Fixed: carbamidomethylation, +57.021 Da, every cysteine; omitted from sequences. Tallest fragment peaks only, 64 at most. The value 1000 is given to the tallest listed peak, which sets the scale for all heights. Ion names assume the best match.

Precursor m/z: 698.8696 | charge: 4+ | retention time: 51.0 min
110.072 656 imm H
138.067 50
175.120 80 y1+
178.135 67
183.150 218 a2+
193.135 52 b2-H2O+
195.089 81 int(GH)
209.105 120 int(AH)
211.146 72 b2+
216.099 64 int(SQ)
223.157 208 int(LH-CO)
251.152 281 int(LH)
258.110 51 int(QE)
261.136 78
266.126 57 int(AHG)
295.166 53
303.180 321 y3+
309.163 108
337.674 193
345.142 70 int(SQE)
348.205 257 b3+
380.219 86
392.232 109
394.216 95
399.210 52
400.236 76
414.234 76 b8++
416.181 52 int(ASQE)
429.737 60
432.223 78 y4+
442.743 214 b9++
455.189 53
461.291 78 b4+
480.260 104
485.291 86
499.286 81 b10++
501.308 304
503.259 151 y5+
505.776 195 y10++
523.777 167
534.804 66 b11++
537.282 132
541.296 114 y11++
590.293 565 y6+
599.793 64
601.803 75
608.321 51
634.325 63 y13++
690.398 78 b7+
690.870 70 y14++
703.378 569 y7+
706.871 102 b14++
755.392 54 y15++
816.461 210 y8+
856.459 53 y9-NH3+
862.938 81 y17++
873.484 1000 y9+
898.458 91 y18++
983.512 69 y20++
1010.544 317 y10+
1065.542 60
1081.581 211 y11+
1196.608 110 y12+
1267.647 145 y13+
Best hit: PLHIATGHGLASQEIADAHGLLSAEAGR (99%)
Intensity explained: 78%; Species: Homo sapiens; Observed mass: 2791.449 Da; Residues the ladder does not order: P1-L2, A5-G7, S12-Q13, A26-G27

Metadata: The sample was prepared from Homo sapiens. Fragmentation: HCD.